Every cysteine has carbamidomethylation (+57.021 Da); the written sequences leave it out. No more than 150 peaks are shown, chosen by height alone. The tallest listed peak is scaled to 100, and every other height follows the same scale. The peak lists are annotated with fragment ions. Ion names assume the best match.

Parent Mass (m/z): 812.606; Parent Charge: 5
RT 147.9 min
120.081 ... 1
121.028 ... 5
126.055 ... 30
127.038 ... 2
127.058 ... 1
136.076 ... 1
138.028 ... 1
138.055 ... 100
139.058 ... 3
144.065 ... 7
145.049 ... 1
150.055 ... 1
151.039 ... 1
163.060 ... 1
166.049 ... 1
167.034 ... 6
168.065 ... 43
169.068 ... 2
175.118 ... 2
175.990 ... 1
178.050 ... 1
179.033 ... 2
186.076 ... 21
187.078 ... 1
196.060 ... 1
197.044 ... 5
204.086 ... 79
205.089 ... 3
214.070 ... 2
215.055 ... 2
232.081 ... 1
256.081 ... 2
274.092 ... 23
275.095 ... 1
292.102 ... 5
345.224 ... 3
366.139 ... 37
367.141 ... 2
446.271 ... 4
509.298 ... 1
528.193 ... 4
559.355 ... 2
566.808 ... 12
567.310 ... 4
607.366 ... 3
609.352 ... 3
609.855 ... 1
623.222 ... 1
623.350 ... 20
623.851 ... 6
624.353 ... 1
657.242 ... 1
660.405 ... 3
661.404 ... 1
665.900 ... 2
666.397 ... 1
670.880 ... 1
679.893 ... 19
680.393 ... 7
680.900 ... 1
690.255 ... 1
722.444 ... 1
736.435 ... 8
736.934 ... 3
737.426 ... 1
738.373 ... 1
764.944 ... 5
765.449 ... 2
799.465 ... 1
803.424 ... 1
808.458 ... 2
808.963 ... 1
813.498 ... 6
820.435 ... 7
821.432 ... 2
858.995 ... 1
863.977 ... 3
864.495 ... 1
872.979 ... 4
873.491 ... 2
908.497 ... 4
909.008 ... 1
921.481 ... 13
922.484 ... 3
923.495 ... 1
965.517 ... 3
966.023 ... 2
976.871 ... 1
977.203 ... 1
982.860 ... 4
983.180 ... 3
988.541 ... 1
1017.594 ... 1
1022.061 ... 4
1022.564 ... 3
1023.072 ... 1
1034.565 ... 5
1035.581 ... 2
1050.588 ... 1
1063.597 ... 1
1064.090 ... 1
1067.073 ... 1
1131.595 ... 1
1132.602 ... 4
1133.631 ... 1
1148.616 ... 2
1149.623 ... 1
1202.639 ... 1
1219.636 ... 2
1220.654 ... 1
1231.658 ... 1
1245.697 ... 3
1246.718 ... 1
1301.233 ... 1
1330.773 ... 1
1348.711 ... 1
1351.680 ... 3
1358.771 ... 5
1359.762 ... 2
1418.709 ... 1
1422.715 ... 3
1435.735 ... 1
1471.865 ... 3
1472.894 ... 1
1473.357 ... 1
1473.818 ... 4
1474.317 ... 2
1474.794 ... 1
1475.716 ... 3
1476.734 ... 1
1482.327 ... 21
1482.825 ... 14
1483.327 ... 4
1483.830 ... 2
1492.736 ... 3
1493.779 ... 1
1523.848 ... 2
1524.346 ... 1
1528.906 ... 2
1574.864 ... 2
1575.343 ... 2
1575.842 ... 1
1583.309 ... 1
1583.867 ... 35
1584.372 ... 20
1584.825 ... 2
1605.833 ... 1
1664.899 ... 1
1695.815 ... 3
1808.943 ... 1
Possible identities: unknown

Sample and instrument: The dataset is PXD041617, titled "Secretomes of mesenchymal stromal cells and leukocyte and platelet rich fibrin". The sample was obtained from Homo sapiens. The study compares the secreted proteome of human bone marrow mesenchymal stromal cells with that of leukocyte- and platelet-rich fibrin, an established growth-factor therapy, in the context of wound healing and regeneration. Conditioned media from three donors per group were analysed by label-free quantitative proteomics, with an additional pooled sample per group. Digestion: trypsin. Spectra from LTQ Orbitrap Elite, fragmentation method HCD.